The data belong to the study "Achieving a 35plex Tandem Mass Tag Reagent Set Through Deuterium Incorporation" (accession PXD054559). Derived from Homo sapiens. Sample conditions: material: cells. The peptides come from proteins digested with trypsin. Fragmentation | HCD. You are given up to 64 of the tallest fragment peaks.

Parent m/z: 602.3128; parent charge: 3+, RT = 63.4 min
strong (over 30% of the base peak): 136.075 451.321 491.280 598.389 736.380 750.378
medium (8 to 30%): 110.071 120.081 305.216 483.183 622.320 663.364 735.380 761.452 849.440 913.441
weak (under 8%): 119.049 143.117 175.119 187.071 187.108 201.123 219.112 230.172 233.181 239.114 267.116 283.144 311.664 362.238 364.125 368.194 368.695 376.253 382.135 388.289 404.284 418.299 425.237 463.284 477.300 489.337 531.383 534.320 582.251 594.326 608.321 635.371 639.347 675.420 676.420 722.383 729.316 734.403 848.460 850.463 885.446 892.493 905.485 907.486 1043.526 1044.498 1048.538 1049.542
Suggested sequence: (tmtpro)-GEMQYMYFK(tmtpro), 0.99
Modifications: a TMTpro tag on the N-terminus and a TMTpro tag on K9
Precursor error: -1.1 ppm
Explained intensity: 57%
Bonds covered: 8 of 8
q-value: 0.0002
Observed mass: 1803.917 Da
Order taken from the database: none
Annotated peaks: Imm-F at 120.081 | Imm-Y at 136.075 | cleaved tag at 305.216 | b1 at 362.238 | y1 at 451.321 | a2 at 463.284 | b2 at 491.280 | a3 at 594.326 | y2 at 598.389 | b3 at 622.320 | a4 at 722.383 | b4 at 750.378 | y3 at 761.452 | a5 at 885.446 | y4 at 892.493 | b5 at 913.441